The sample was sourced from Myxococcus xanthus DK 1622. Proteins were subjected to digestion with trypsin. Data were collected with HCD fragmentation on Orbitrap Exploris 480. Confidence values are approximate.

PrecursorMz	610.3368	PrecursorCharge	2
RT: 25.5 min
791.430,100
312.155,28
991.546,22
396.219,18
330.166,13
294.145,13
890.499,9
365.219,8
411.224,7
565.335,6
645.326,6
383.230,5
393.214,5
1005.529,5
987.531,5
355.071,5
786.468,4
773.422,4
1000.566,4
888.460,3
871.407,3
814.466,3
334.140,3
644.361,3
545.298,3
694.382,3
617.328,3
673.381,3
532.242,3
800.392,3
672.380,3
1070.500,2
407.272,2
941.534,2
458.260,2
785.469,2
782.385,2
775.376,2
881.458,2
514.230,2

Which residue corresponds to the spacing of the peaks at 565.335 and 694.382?
The gap is 129.047, which matches glutamate (E), residue mass 129.043.

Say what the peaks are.
565.335,y5
694.382,y6
791.430,y7
396.219,y7^2+
890.499,y8
991.546,y9
330.166,b3
773.422,y7-H2O
312.155,b3-H2O
411.224,b4-H2O
532.242,internal PEGTF
645.326,internal PEGTFL

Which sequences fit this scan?
EVTVPEGTFLK - very likely, 90%
Apparently also in the isolation window: WRGDLAGDAAGLVSPDVK (3+, m/z 609.65): y4 458.260, y6 644.361, y8 814.466, b8 871.407, b11 1070.500